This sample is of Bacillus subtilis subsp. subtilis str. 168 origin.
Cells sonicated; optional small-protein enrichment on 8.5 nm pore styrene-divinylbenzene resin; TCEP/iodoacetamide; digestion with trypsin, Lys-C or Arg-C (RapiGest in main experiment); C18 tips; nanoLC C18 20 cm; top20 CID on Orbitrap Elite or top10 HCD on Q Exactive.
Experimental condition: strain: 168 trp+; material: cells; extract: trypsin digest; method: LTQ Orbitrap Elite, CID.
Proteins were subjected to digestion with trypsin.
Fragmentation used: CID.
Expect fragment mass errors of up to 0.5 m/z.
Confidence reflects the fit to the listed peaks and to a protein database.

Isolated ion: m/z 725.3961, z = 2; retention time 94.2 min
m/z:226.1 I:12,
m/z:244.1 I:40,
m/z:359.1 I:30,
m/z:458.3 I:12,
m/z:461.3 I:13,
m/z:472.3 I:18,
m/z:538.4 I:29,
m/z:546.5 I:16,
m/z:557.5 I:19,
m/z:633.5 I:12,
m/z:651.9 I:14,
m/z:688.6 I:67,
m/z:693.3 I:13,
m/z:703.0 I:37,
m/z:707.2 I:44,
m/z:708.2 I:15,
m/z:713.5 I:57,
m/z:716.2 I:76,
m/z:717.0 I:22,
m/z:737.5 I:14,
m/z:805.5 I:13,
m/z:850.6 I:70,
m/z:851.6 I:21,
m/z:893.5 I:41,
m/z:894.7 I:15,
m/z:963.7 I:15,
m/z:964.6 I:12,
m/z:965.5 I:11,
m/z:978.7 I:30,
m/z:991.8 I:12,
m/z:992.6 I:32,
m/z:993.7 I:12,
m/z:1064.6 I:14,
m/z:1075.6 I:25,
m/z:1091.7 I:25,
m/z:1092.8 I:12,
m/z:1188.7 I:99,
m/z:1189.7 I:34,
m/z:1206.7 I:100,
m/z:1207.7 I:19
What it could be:
1) (cam)-WDLQHGVVTIPK (prob. 45%)
2) WD(cam)LQHGVVTIPK (prob. 25%)
The site of the modification is ambiguous.
Measured neutral mass: 1448.778 Da
Fragment matches under the best match: 226.1: y2-H2O | 244.1: b1 or y2 | 359.1: b2 | 458.3: y4 | 472.3: b3 | 546.5: y10++ | 557.5: y5 | 713.5: y7 | 716.2: p-H2O++ | 737.5: b5 | 850.6: y8 | 851.6: y8 13C | 893.5: b7 | 894.7: b7 13C | 978.7: y9 | 992.6: b8 | 993.7: b8 13C | 1075.6: b9-H2O | 1091.7: y10 | 1092.8: y10 13C | 1188.7: b10-H2O | 1189.7: b10-H2O 13C | 1206.7: y11 or b10